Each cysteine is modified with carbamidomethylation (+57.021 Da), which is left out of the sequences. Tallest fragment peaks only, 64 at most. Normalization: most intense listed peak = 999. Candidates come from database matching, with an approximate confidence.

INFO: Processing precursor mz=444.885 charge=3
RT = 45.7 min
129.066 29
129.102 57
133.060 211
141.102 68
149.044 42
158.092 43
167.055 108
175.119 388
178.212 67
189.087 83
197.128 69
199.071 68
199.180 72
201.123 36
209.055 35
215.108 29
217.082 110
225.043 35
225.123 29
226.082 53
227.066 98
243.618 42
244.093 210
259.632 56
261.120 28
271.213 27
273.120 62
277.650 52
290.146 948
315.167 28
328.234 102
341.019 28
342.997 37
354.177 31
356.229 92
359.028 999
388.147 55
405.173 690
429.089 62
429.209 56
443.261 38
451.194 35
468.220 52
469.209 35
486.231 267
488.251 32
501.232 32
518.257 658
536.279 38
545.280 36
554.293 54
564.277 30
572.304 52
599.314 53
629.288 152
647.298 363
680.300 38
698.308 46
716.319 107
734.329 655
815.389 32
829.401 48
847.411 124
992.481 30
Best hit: DQK[GG]LSELDDR (very high)
PTMs: a diglycine remnant of ubiquitin on K3
Monoisotopic mass: 1331.6317 Da
Backbone bonds with an ion: 8 of 9
Measured neutral mass: 1331.633 Da
Interpreted peaks:
ion	m/z
y1+	175.119
y2+	290.146
y3+	405.173
y4+	518.257
y4++	259.632
y5+	647.298
y6+	734.329
y7+	847.411
y8++	545.280
b2+	244.093
b3+	486.231
b3++	243.618
b4+	599.314
b6+	815.389
y1-NH3+	158.092
y2-NH3+	273.120
y3-NH3+	388.147
y4-NH3+	501.232
y5-H2O+	629.288
y6-H2O+	716.319
y7-H2O+	829.401
y8-H2O++	536.279
b2-H2O+	226.082
b2-NH3+	227.066
b3-H2O+	468.220
int. SE-CO	189.087
int. SE-H2O	199.071
int. LS	201.123
int. SE	217.082
int. K[GG]L-CO	328.234
int. K[GG]L	356.229
int. K[GG]LS	443.261
int. K[GG]LSE	572.304

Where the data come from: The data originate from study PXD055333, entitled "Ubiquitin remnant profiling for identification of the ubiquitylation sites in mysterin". In terms of species, the sample is from Homo sapiens. Experimental condition: strain: HEK293T; material: cells; genotype: mysterin RING finger mutant (H4014N) overexpression; extract: K-ε-GG ubiquitin remnant peptide enrichment. Proteins were subjected to digestion with trypsin. Spectra were acquired by HCD fragmentation; the instrument was Orbitrap Fusion Lumos.